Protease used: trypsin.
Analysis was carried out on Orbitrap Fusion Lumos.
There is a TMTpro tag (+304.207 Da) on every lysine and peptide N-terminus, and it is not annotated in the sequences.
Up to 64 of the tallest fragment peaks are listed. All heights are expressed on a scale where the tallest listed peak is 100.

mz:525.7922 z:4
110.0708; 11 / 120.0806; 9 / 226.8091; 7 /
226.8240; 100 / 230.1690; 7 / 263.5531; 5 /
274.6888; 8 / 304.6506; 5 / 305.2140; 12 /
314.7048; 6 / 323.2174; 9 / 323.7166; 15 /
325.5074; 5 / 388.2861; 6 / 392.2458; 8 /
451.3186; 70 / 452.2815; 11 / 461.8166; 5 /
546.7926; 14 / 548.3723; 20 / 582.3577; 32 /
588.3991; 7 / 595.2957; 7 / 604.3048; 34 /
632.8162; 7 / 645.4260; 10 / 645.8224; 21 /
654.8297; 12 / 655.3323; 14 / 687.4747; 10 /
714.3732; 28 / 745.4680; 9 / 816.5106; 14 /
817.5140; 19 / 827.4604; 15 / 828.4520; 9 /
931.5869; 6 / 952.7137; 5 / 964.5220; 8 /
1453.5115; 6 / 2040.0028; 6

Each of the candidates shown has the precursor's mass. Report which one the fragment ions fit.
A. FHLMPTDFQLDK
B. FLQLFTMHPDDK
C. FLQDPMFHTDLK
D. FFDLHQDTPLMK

D: FFDLHQDTPLMK. Matches among the b and y ions: 2 for A, 2 for B, 2 for C and 9 for D.

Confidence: very high
Peak annotations:
110.0708,imm(H)
120.0806,imm(F)
305.2140,intact tag
451.3186,y1
452.2815,b1
546.7926,b6^2
582.3577,y2
595.2957,b7-H2O^2
604.3048,b7^2
645.8224,b8-H2O^2
654.8297,b8^2
655.3323,b8^2+i
714.3732,b3
827.4604,b4
964.5220,b5